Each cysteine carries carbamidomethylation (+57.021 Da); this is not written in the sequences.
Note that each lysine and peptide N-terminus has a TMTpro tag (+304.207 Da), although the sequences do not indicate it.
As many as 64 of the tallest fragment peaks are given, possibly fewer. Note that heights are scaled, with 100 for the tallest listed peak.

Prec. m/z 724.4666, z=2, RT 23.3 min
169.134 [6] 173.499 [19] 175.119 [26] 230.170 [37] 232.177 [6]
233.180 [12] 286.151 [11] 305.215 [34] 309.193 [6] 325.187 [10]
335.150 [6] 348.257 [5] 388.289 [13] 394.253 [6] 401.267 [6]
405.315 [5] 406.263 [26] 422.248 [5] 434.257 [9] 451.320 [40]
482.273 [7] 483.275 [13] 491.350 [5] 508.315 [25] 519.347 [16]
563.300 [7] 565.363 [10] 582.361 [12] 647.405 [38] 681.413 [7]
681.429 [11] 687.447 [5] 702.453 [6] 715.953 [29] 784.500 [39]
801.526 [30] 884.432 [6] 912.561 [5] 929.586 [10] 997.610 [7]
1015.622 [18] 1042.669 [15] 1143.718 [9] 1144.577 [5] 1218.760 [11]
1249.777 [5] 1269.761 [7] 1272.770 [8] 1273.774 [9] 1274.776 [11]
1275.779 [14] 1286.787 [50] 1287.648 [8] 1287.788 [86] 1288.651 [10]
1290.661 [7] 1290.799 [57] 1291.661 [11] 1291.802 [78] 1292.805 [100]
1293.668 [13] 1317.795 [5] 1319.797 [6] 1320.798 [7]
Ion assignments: intact tag at 305.215, y4^2 at 401.267, b1 at 406.263, y1 at 451.320, a2 at 491.350, b2 at 519.347, b3 at 647.405, y3-NH3 at 687.447, precursor-NH3^2 at 715.953, y4-NH3 at 784.500, y4 at 801.526, y5-NH3 at 912.561, y5 at 929.586, b6 at 997.610, y6 at 1042.669
Potential peptides:
* TIQPPRK, very likely
PTMs: only the fixed ones
Molecular formula: C53[13C]14H116N14[15N]4O16
Cleavages seen: 4 of 6
Measured neutral mass: 1446.919 Da
Residues the ladder does not order: P4-R6

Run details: Organism(s): Rattus norvegicus. Conditions of this sample: material: whole brain. The protease here was trypsin. The instrument in this experiment was Orbitrap Fusion; ions were fragmented by HCD.